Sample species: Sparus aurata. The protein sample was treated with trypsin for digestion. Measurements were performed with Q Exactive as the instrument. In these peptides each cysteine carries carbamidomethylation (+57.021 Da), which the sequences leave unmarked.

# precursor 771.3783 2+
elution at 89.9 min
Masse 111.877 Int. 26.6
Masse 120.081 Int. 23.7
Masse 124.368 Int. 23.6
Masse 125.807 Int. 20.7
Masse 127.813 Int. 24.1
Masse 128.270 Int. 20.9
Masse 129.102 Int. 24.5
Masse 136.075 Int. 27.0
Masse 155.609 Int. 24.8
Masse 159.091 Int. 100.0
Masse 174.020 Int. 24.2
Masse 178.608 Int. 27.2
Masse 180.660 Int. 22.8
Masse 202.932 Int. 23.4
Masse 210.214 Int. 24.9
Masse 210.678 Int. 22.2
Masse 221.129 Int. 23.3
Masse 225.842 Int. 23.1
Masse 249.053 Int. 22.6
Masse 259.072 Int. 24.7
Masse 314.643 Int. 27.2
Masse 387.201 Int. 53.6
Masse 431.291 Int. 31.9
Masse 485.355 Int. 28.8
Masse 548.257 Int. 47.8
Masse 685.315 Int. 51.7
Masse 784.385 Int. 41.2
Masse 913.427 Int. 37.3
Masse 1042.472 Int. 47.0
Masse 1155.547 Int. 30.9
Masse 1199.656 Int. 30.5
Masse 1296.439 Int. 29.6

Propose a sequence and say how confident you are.
SLWLEEVHGMANR
Confidence: 99%

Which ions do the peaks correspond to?
- Imm-W, 159.091
- b3, 387.201
- y5, 548.257
- y6, 685.315
- y7, 784.385
- y8, 913.427
- y9, 1042.472
- y10, 1155.547

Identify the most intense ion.
The peak at m/z 159.091 is the ion Imm-W, which here means the immonium ion of tryptophan.

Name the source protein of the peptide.
Aspartate aminotransferase (GOT2, A0A671UCE4), residues 336 to 348.

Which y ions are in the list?
y5, y6, y7, y8, y9 and y10.

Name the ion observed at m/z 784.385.
At m/z 784.385 the ion is y7, which denotes the last 7 residues (VHGMANR), charge 1+.